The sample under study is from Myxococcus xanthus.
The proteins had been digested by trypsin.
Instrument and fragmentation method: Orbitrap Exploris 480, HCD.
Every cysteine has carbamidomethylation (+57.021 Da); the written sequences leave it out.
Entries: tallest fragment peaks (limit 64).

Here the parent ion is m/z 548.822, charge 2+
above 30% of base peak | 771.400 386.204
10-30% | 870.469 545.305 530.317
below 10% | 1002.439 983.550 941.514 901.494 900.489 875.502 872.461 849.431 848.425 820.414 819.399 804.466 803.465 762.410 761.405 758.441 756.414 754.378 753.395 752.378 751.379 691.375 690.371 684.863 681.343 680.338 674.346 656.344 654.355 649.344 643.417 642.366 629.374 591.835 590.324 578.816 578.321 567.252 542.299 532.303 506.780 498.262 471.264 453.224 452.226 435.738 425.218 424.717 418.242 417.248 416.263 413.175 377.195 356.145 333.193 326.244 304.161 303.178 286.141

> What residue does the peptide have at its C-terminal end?
Arginine (R)

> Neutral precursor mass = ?
The expression (m/z − 1.00728) × 2 evaluates to 1095.629 Da.

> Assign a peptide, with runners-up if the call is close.
LIVPEEGLAR (near certain)

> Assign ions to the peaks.
* 416.263 = y4
* 545.305 = y5 +E
* 674.346 = y6 +E
* 771.400 = y7 +P
* 386.204 = y7++
* 870.469 = y8 +V
* 435.738 = y8++
* 983.550 = y9 +I
* 326.244 = b3 +LIV
* 753.395 = y7-H2O
* 754.378 = y7-NH3
* 377.195 = y7-H2O++
* 356.145 = internal PEE
Probable co-eluting peptide: DGLEKNETDIILER [z=3] - b3 286.141, y2 304.161, y3 417.248, y5 643.417, y6 758.441, b9 1002.439